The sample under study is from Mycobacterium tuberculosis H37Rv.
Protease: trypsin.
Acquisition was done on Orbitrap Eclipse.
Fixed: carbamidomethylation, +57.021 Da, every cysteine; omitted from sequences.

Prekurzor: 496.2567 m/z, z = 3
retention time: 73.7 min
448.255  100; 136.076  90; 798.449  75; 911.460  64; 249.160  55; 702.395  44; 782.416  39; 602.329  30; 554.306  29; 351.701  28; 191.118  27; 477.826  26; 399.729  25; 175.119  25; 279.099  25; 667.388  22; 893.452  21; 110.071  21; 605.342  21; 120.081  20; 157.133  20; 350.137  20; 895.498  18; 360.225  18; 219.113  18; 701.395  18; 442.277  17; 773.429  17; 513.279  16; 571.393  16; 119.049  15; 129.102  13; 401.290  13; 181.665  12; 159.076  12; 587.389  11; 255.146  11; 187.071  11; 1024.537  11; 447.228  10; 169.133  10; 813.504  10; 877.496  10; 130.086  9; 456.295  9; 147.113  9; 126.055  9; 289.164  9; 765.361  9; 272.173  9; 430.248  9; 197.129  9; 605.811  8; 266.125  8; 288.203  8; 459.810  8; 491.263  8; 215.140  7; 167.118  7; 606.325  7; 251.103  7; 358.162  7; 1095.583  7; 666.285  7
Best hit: LYDAIEDLGHGGVK (confidence 99%)
Theoretical neutral mass: 1485.7464 Da | Precursor mass error: +1.3 ppm | Bonds covered: 9 of 13 | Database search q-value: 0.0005 | Species: Mycobacterium tuberculosis | Order not shown by the fragments: L1-Y2, G9-H10, G11-V13
Identified fragments:
147.113,y1
360.225,y4
554.306,y6
667.388,y7
782.416,y8
911.460,y9
1024.537,y10
1095.583,y11
605.811,y12++
129.102,y1-H2O
130.086,y1-NH3
893.452,y9-H2O
447.228,y9-H2O++
249.160,a2
350.137,internal YDA
358.162,internal IED
110.071,imm(H)
136.076,imm(Y)
Another precursor seems to contribute: AFAPYGLPR, charge 2, m/z 496.27; its peaks: y1 175.119, b2 219.113, y2 272.173, y4 442.277, y5 605.342, y6 702.395, y7 773.429